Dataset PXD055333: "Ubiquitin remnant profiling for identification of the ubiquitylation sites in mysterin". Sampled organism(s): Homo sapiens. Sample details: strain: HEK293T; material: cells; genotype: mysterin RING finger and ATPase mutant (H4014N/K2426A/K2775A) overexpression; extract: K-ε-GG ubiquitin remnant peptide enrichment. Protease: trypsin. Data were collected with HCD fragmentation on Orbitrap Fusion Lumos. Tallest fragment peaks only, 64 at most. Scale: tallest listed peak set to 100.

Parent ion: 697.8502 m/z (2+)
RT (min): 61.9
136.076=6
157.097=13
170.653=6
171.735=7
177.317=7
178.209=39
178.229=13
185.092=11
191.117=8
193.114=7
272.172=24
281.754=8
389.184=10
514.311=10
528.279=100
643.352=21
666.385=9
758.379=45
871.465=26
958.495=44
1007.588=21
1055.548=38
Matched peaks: 157.097 is int. PS-CO | 185.092 is int. PS | 272.172 is y2 | 514.311 is y3 | 528.279 is y8++ | 643.352 is y4 | 758.379 is y5 | 871.465 is y6 | 958.495 is y7 | 1055.548 is y8
Best candidate: [Gln->pyro-Glu]-QDLPSLDEK[GG]PR
Match confidence: 0.99
Modifications: cyclisation to pyroglutamate on the N-terminus and a diglycine remnant of ubiquitin on K9; Monoisotopic mass: 1393.6838 Da; Intensity explained: 70%; Backbone bonds with an ion: 7 of 10; Protein: Heat shock protein 105 kDa (HSPH1, Q92598); Protein's organism: Homo sapiens; Precursor neutral mass: 1393.686 Da; Order not shown by the fragments: Q1-L3, P10-R11